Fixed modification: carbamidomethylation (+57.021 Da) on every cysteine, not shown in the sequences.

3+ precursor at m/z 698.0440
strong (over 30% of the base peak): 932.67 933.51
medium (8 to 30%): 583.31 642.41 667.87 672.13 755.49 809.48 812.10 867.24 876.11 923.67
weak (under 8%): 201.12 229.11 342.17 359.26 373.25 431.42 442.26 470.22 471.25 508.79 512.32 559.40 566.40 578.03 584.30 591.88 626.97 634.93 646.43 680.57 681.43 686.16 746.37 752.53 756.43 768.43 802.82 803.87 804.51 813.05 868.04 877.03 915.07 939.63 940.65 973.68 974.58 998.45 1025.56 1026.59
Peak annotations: 646.43 -> y5+; 809.48 -> y6+; 1025.56 -> y8+; 634.93 -> y10++; 755.49 -> y12++; 812.10 -> y13++; 876.11 -> y14++; 932.67 -> y15++; 229.11 -> b2+; 342.17 -> b3+; 583.31 -> b5+; 939.63 -> b8+; 591.88 -> b10++; 642.41 -> b11++; 867.24 -> y14-H2O++; 923.67 -> y15-H2O++; 201.12 -> a2+; 584.30 -> b5+ isotope; 1026.59 -> y8+ isotope
Ranking:
- (+26.02)-AMLQLLQDKDTYSWLLK [0.85]
- something else [0.15]
Mass error: +1.3 ppm
Backbone bonds with an ion: 10 of 16
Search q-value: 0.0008
Taxon: Homo sapiens

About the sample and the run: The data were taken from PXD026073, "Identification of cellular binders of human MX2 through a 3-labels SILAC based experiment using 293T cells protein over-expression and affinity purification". The sample analysed here came from Homo sapiens. Sample conditions: strain: 293T; material: cell lysate; extract: streptavidin affinity purification. Cleavage enzyme: trypsin. The data come from LTQ Orbitrap Velos. Fragment masses are of low resolution, good to about 0.5 m/z.